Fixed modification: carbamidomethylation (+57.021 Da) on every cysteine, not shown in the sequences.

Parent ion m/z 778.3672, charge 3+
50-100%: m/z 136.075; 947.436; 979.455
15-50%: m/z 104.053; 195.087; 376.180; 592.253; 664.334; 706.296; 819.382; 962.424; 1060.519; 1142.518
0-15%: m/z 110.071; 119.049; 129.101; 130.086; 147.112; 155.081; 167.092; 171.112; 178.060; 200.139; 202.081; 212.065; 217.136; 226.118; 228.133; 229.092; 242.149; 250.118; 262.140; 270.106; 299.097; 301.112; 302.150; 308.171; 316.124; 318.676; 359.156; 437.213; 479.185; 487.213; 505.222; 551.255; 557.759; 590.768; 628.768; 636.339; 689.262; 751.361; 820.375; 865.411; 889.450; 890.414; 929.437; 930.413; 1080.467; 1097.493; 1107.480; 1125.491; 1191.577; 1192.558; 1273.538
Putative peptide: GHLQ[+0.9840]NISNNYMIGAINSENDK [likely]; else GHLQN[+0.9840]ISNNYMIGAINSENDK [long shot]
Protein: Aconitate hydratase, mitochondrial (DASC09_030410, A0AAV5QMB7)
Residues: 610-630
Peak labels under the best match: 147.112 [y1] | 262.140 [y2] | 376.180 [y3] | 505.222 [y4] | 592.253 [y5] | 706.296 [y6] | 819.382 [y7] | 890.414 [y8] | 947.436 [y9] | 1060.519 [y10] | 195.087 [b2] | 308.171 [b3] | 437.213 [b4] | 551.255 [b5] | 664.334 [b6] | 751.361 [b7] | 865.411 [b8] | 979.455 [b9] | 1142.518 [b10] | 1273.538 [b11] | 129.101 [y1-H2O] | 130.086 [y1-NH3] | 359.156 [y3-NH3] | 487.213 [y4-H2O] | 689.262 [y6-NH3] | 929.437 [y9-H2O] | 930.413 [y9-NH3] | 962.424 [b9-NH3] | 1125.491 [b10-NH3] | 628.768 [b11-NH3 2+] | 167.092 [a2] | 636.339 [a6] | 171.112 [IG internal] | 200.139 [NI-CO internal] | 202.081 [SN internal] | 228.133 [NI internal] | 229.092 [NN internal] | 242.149 [IGA internal] | 302.150 [MIG internal] | 316.124 [SNN internal] | 479.185 [SNNY internal] | 104.053 [immonium M] | 110.071 [immonium H] | 136.075 [immonium Y]

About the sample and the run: Species of origin: Saccharomycopsis capsularis. Sample conditions: strain: NRRL Y-17639; genotype: tRNA-Leu(CAG) deletion; material: cells; medium: YPD agar; time: 3 days vegetative growth. The sample was digested using trypsin. The experiment used Q Exactive as its mass spectrometer. Note that fragments of known charge are reported as if singly charged.